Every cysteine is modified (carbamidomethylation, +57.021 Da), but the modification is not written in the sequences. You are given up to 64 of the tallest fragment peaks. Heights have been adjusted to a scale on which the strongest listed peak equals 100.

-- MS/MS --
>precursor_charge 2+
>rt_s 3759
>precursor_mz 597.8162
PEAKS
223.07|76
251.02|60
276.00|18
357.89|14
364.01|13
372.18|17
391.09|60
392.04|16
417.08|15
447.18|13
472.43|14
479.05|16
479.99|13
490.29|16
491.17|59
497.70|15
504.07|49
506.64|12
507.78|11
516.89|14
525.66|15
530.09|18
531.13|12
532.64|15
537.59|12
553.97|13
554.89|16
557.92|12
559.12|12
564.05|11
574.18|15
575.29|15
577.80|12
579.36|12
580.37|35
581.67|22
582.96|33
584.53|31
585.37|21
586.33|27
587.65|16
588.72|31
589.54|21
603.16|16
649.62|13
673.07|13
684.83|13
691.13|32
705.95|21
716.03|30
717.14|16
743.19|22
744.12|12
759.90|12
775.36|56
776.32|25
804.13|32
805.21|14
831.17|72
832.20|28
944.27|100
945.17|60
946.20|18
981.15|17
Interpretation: SYLDLVIDEK, almost certain
Molecular formula: C54H87N11O19 | Calculated monoisotopic mass: 1193.6180 Da | Error: -0.1 ppm | Intensity explained: 48% | Bonds covered: 7 of 9 | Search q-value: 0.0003 | Order not shown by the fragments: S1-Y2, E9-K10
Identified fragments: 223.07 a(2); 251.02 b(2); 276.00 y(2); 364.01 b(3); 391.09 y(3); 392.04 y(3) isotope; 479.05 b(4); 504.07 y(4); 588.72 precursor-H2O^2; 603.16 y(5); 673.07 b(6)-H2O; 691.13 b(6); 716.03 y(6); 717.14 y(6) isotope; 804.13 b(7); 805.21 b(7) isotope; 831.17 y(7); 832.20 y(7) isotope; 944.27 y(8); 945.17 y(8) isotope

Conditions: Proteins were cut into peptides with trypsin. Fragmentation: CID. Fragment tolerance: 0.5 m/z.